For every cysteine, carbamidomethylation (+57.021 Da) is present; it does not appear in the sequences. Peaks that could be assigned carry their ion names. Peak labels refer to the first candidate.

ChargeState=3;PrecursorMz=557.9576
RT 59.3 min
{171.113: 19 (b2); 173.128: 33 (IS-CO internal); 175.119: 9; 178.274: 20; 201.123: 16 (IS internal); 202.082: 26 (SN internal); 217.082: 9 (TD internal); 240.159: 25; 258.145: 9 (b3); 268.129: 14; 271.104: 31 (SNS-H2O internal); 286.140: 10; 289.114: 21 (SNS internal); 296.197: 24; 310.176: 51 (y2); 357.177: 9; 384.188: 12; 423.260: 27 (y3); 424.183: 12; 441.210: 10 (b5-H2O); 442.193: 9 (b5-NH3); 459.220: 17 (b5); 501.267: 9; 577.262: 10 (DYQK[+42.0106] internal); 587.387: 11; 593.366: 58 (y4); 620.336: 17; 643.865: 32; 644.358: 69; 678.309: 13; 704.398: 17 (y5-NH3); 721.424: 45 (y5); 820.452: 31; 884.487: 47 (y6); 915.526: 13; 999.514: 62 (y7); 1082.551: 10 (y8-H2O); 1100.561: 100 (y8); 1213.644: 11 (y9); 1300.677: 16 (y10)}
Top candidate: GISNSITDYQK[+42.0106]LYK, probability 90%
Modifications: acetylation on K11; Chemical formula: C75H118N18O25; Theoretical neutral mass: 1670.8516 Da; Mass error: -0.3 ppm; Explained intensity: 67%; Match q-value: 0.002; Species: Saccharomyces cerevisiae; Residues the ladder does not order: G1-I2, Y13-K14

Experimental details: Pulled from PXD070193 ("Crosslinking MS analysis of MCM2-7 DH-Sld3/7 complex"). Source species: Saccharomyces cerevisiae. Crosslinking mass spectrometry was used to check the 3D organisation of the phosphorylated MCM2-7 double hexamer bound to Sld3-Sld7, especially the flexible Sld3/7 regions, in support of cryo-EM models. A single BS3-crosslinked preparation was digested and fractionated by size exclusion chromatography, and each fraction was analysed by LC-MS/MS, with some fractions injected twice. The sample: run type: fraction series; material: purified MCM2-7 double hexamer-Sld3/Sld7 protein complex; treatment: BS3 crosslinking; dose: 5 mM BS3; extract: tryptic peptides, size exclusion enriched crosslinked peptides; fraction: SEC fraction 10. The peptides come from proteins digested with trypsin. Measurements were performed with Orbitrap Fusion Lumos as the instrument.